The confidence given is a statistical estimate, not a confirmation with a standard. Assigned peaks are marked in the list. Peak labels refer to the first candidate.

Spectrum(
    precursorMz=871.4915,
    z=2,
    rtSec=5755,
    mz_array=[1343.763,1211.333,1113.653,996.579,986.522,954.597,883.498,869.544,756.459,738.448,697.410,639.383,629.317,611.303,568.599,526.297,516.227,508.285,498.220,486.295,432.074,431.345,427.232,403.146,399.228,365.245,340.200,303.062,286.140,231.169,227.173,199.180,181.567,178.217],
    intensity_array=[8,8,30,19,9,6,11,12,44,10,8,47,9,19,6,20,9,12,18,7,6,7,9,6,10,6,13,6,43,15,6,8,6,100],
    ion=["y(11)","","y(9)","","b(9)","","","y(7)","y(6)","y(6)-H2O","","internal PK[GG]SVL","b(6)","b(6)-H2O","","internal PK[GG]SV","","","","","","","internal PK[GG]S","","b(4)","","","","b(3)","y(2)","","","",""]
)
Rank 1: GDLITEPFLPK[GG]SVLV
Confidence: 0.90
Chemical formula: C81H132N18O24 | Explained intensity: 52% | Cleavages seen: 6 of 14 | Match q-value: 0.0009 | Precursor neutral mass: 1740.968 Da

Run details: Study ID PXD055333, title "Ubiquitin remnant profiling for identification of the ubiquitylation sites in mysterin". Species of origin: Homo sapiens. The sample: strain: HEK293T; material: cells; genotype: mysterin ATPase mutant (K2426A/K2775A) overexpression; extract: K-ε-GG ubiquitin remnant peptide enrichment. Digestion protease: trypsin. Note that the data were acquired on Orbitrap Fusion Lumos with HCD fragmentation.